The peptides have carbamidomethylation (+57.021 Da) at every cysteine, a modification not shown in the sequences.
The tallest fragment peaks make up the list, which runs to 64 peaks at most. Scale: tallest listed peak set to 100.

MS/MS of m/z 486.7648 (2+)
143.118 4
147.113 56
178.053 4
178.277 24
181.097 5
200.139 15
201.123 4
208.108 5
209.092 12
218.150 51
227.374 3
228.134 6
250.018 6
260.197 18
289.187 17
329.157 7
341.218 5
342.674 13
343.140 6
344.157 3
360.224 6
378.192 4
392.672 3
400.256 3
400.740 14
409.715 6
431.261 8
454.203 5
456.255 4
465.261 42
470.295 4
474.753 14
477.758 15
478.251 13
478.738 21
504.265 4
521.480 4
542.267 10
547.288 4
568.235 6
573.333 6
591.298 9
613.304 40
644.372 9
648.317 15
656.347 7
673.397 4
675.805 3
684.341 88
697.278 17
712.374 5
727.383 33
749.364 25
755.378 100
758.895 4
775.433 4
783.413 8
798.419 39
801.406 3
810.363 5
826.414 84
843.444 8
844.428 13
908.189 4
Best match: no confident match
Neutral mass: 971.515 Da

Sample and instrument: Species listed for the study: Homo sapiens and Mus musculus. Experimental condition: genotype: JMJD5 catalytically dead mutant. The digestion used trypsin. Run on Orbitrap Fusion Lumos, fragmented with HCD.